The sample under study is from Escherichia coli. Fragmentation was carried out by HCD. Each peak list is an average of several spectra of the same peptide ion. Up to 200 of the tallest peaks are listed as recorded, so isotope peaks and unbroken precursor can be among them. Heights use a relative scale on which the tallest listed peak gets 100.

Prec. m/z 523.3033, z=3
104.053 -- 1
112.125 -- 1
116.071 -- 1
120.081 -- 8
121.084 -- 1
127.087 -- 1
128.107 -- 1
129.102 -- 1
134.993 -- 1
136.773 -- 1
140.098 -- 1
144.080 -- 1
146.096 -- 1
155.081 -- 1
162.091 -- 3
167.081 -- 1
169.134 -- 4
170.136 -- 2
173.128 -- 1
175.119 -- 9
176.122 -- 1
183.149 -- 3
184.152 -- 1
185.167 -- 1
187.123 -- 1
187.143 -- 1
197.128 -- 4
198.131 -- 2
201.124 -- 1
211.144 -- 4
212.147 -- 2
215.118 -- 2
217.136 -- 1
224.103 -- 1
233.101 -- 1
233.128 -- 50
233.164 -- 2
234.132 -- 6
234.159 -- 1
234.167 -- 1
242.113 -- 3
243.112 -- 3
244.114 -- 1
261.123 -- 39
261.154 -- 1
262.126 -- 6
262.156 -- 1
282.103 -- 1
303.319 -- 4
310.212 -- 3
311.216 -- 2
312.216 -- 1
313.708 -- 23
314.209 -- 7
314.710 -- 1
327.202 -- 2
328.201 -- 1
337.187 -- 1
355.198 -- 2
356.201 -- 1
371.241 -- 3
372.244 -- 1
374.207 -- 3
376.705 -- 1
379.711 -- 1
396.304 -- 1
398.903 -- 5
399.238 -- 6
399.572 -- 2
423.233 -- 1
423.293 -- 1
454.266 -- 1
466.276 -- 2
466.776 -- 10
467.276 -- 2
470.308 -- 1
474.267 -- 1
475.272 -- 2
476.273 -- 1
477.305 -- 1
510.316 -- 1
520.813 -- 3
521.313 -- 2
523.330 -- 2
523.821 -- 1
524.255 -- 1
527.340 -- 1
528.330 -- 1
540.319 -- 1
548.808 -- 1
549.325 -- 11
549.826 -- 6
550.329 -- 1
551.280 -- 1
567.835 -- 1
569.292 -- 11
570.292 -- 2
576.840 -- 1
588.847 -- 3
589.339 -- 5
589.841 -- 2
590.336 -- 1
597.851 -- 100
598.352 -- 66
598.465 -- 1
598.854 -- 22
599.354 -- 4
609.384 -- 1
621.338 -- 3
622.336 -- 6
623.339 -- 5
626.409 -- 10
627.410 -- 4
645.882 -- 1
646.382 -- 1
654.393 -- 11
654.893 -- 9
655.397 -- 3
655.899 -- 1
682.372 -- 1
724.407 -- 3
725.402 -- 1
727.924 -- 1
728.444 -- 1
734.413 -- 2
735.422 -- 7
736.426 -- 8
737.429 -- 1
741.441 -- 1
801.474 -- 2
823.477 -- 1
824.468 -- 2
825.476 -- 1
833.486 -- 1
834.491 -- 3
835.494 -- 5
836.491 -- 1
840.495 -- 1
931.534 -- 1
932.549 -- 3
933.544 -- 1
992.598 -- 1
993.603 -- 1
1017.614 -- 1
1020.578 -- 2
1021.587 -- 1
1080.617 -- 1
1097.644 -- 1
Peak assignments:
* 597.851 = y11²⁺
* 598.352 = y11²⁺ iso1
* 233.128 = a2
* 261.123 = b2
* 313.708 = y5²⁺
* 598.854 = y11²⁺ iso2
* 654.393 = y12²⁺
* 549.325 = y10²⁺
* 569.292 = int PGSLVD
* 626.409 = y5
* 654.893 = y12²⁺ iso1
* 175.119 = y1
* 120.081 = immonium F
* 314.209 = y5²⁺ iso1
* 234.132 = a2 iso1
* 549.826 = y10²⁺ iso1
* 262.126 = b2 iso1
* 399.238 = y11³⁺ iso1
* 398.903 = y11³⁺
* 589.339 = y11-NH3²⁺
* 197.128 = int PV
* 211.144 = int LP
* 599.354 = y11²⁺ iso3
* 169.134 = int PV-CO
* 627.410 = y5 iso1
* 588.847 = y11-H2O²⁺
* 371.241 = y3
* 183.149 = int LP-CO
* 242.113 = int PGS
* 243.112 = b2-H2O
* 655.397 = y12²⁺ iso2
* 724.407 = y6-NH3
* 520.813 = y9²⁺
* 374.207 = b3
* 355.198 = int LPGS
* 399.572 = y11³⁺ iso2
* 570.292 = int PGSLVD iso1
* 589.841 = y11-NH3²⁺ iso1
* 521.313 = y9²⁺ iso1
* 550.329 = y10²⁺ iso2
* 823.477 = y7-NH3
* 155.081 = int PG
* 609.384 = y5-NH3
* 590.336 = y11-NH3²⁺ iso2
* 727.924 = y13²⁺
* 454.266 = int PGSLV
* 1080.617 = y10-NH3
* 314.710 = y5²⁺ iso2
* 127.087 = int PG-CO
* 372.244 = y3 iso1
* 184.152 = int LP-CO iso1
* 201.124 = int SL
* 224.103 = int PGS-H2O
* 1097.644 = y10
* 356.201 = int LPGS iso1
* 655.899 = y12²⁺ iso3
* 176.122 = y1 iso1
* 741.441 = y6
* 645.882 = y12-NH3²⁺
* 121.084 = immonium F iso1
* 725.402 = y6-NH3 iso1
* 646.382 = y12-NH3²⁺ iso1
* 244.114 = b2-H2O iso1
* 510.316 = y4-NH3
* 173.128 = int SL-CO
* 527.340 = y4
* 540.319 = y10-H2O²⁺
Peptide: (ac)-AFLPGSLVDVRPVR (confident)
Chemical formula: C72H118N20O19
Backbone bonds with an ion: 10 of 13